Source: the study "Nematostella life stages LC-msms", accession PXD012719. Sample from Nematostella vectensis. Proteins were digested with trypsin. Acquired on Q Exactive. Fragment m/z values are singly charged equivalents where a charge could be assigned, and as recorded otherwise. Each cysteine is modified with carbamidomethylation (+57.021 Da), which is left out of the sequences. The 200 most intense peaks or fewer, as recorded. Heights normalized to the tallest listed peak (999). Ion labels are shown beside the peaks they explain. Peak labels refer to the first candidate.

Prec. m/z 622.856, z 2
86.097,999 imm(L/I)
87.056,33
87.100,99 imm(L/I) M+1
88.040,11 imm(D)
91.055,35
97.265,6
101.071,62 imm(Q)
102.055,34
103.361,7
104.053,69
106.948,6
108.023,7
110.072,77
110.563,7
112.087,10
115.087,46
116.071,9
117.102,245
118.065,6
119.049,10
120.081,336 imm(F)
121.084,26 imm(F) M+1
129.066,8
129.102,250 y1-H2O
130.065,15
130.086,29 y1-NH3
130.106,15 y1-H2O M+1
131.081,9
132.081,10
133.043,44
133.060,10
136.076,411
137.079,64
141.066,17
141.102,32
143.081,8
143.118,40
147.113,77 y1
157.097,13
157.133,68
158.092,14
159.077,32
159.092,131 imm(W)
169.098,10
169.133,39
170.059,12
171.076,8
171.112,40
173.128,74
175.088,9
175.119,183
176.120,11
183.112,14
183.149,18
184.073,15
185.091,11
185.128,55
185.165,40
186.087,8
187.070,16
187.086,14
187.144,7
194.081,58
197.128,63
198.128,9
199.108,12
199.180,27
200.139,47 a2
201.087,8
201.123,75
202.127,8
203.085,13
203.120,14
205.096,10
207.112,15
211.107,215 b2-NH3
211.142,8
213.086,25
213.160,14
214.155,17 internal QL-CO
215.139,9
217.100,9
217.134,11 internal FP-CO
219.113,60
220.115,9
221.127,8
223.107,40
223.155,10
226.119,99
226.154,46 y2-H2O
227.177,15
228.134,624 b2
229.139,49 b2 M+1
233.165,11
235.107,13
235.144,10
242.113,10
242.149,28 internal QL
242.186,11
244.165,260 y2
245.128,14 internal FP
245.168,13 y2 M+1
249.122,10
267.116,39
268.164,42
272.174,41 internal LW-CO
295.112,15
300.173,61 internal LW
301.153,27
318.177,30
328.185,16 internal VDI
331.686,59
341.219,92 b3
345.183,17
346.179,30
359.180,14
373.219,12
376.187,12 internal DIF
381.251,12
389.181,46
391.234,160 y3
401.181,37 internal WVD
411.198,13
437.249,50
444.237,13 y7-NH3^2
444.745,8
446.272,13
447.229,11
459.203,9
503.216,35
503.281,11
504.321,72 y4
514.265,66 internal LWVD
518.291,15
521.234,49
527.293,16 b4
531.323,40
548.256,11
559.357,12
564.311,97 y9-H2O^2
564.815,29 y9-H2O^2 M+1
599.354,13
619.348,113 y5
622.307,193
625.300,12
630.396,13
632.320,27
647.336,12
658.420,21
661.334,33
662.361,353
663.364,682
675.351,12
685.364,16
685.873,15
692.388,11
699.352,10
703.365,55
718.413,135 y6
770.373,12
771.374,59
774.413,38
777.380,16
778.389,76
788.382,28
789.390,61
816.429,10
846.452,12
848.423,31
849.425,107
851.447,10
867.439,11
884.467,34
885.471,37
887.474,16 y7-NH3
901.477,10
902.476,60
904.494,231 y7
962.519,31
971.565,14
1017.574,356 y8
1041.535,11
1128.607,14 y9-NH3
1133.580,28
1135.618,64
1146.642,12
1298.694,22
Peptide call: VQLWVDIFPK (99%)
Mods: none; Chemical formula: C62H93N13O14; Share of listed intensity explained: 47%; Protein: C2 domain-containing protein (NEMVEDRAFT_v1g98802, A7RZG6); Protein positions: 1571-1580; Taxon: Nematostella vectensis; Residues the ladder does not order: V1-Q2